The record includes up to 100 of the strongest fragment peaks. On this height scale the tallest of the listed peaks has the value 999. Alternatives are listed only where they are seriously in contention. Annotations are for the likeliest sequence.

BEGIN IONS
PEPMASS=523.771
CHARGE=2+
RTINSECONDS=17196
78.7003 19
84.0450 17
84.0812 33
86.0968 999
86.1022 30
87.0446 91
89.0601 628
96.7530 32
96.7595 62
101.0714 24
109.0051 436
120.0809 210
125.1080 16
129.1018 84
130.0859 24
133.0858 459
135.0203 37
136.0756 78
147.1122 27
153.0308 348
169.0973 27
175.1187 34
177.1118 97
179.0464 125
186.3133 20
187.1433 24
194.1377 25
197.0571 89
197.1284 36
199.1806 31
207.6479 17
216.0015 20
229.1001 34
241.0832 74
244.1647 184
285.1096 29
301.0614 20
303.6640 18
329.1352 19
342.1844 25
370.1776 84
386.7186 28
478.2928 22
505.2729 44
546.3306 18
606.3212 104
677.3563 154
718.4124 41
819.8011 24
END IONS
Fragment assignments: y1 = 147.1122 | b4 = 505.2729 | b5 = 606.3212 | b5++ = 303.6640 | y1-H2O = 129.1018 | y1-NH3 = 130.0859 | immonium K-NH3 = 84.0812 | immonium Y = 136.0756
Candidate sequences:
- KVYNTMYK (confidence 0.85)
Modified residues: none
Molecular formula: C48H75N11O13S
Matched intensity: 8%
Bonds covered: 3 of 7
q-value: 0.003
Protein: Origin recognition complex subunit 6 (TRIADDRAFT_60140, B3S7E8)
Residues whose order the peaks leave open: K1-N4, M6-Y7

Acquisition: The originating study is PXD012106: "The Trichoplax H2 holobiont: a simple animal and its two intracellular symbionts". The sample was obtained from Trichoplax sp. H2. The sample: material: whole animals. Proteins were subjected to digestion with trypsin. Spectra were recorded on Q Exactive using HCD fragmentation.